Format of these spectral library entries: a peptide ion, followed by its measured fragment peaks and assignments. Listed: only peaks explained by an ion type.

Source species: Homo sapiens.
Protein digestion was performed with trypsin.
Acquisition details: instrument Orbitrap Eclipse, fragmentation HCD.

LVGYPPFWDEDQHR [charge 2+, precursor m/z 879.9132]
    <mz>120.08</mz><i>23</i> (imm(F))
    <mz>136.08</mz><i>98</i> (imm(Y))
    <mz>175.12</mz><i>71</i> (y1)
    <mz>185.16</mz><i>207</i> (a2)
    <mz>213.16</mz><i>215</i> (b2)
    <mz>217.13</mz><i>29</i> (int. PF-CO)
    <mz>245.13</mz><i>24</i> (int. PF)
    <mz>270.18</mz><i>249</i> (b3)
    <mz>318.14</mz><i>25</i> (int. GYP)
    <mz>320.16</mz><i>22</i> (int. VGY)
    <mz>342.18</mz><i>23</i> (int. PPF)
    <mz>440.23</mz><i>138</i> (y3)
    <mz>528.26</mz><i>21</i> (int. PPFW)
    <mz>555.27</mz><i>35</i> (y4)
    <mz>566.74</mz><i>32</i> (y8++)
    <mz>615.27</mz><i>138</i> (y9++)
    <mz>654.79</mz><i>23</i> (y10-H2O++)
    <mz>655.29</mz><i>51</i> (y10-NH3++)
    <mz>663.80</mz><i>999</i> (y10++)
    <mz>684.30</mz><i>104</i> (y5)
    <mz>799.34</mz><i>83</i> (y6)
    <mz>985.41</mz><i>131</i> (y7)
    <mz>1132.49</mz><i>77</i> (y8)
    <mz>1229.53</mz><i>277</i> (y9)
    <mz>1308.56</mz><i>34</i> (y10-H2O)
    <mz>1326.59</mz><i>656</i> (y10)
    <mz>1546.66</mz><i>82</i> (y12)
ID confidence: 0.99

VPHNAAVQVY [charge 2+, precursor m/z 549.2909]
    <mz>136.08</mz><i>423</i> (imm(Y))
    <mz>169.13</mz><i>50</i> (a2)
    <mz>171.11</mz><i>66</i> (int. AV)
    <mz>182.08</mz><i>574</i> (y1)
    <mz>200.14</mz><i>60</i> (int. VQ-CO)
    <mz>228.13</mz><i>116</i> (int. VQ)
    <mz>235.12</mz><i>44</i> (int. PH)
    <mz>252.11</mz><i>59</i> (int. HN)
    <mz>281.15</mz><i>229</i> (y2)
    <mz>295.66</mz><i>122</i> (b6++)
    <mz>323.15</mz><i>52</i> (int. HNA)
    <mz>334.19</mz><i>46</i> (b3)
    <mz>345.19</mz><i>127</i> (b7++)
    <mz>349.16</mz><i>39</i> (int. PHN)
    <mz>394.18</mz><i>130</i> (int. HNAA)
    <mz>409.22</mz><i>87</i> (b8++)
    <mz>420.20</mz><i>84</i> (int. PHNA)
    <mz>448.23</mz><i>66</i> (b4)
    <mz>491.23</mz><i>186</i> (int. PHNAA)
    <mz>519.27</mz><i>107</i> (b5)
    <mz>562.31</mz><i>95</i> (a6)
    <mz>573.28</mz><i>59</i> (b6-NH3)
    <mz>590.30</mz><i>832</i> (b6)
    <mz>661.38</mz><i>139</i> (a7)
    <mz>689.37</mz><i>682</i> (b7)
    <mz>789.44</mz><i>59</i> (a8)
    <mz>799.42</mz><i>48</i> (b8-H2O)
    <mz>800.41</mz><i>116</i> (b8-NH3)
    <mz>817.43</mz><i>999</i> (b8)
    <mz>916.50</mz><i>94</i> (b9)
ID confidence: 0.99

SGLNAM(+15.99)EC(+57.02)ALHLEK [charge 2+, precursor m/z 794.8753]
    <mz>129.10</mz><i>195</i> (y1-H2O)
    <mz>130.09</mz><i>170</i> (y1-NH3)
    <mz>145.06</mz><i>138</i> (b2)
    <mz>147.11</mz><i>366</i> (y1)
    <mz>158.09</mz><i>134</i> (int. NA-CO)
    <mz>186.09</mz><i>126</i> (int. NA)
    <mz>228.14</mz><i>324</i> (int. LN)
    <mz>240.13</mz><i>140</i> (b3-H2O)
    <mz>251.15</mz><i>223</i> (int. LH)
    <mz>258.14</mz><i>846</i> (b3)
    <mz>276.16</mz><i>283</i> (y2)
    <mz>333.12</mz><i>119</i> (int. NAM(+15.99))
    <mz>355.16</mz><i>130</i> (b4-NH3)
    <mz>372.19</mz><i>241</i> (b4)
    <mz>389.24</mz><i>451</i> (y3)
    <mz>426.20</mz><i>277</i> (b5-NH3)
    <mz>443.22</mz><i>304</i> (b5)
    <mz>526.30</mz><i>999</i> (y4)
    <mz>573.76</mz><i>105</i> (y9++)
    <mz>609.29</mz><i>128</i> (y10++)
    <mz>639.39</mz><i>322</i> (y5)
    <mz>666.30</mz><i>154</i> (y11++)
    <mz>666.81</mz><i>170</i> (y11++ isotope)
    <mz>710.42</mz><i>331</i> (y6)
    <mz>762.88</mz><i>181</i> (precursor-CH4SO++)
    <mz>786.37</mz><i>117</i> (precursor-NH3++)
    <mz>870.45</mz><i>506</i> (y7)
    <mz>981.48</mz><i>256</i> (y8-H2O)
    <mz>982.47</mz><i>176</i> (y8-NH3)
    <mz>999.49</mz><i>763</i> (y8)
    <mz>1082.53</mz><i>452</i> (y9-CH4SO)
    <mz>1146.53</mz><i>540</i> (y9)
    <mz>1153.57</mz><i>438</i> (y10-CH4SO)
    <mz>1217.57</mz><i>360</i> (y10)
    <mz>1218.56</mz><i>360</i> (y10 isotope)
    <mz>1313.60</mz><i>122</i> (b12)
    <mz>1331.60</mz><i>192</i> (y11)
ID confidence: 0.99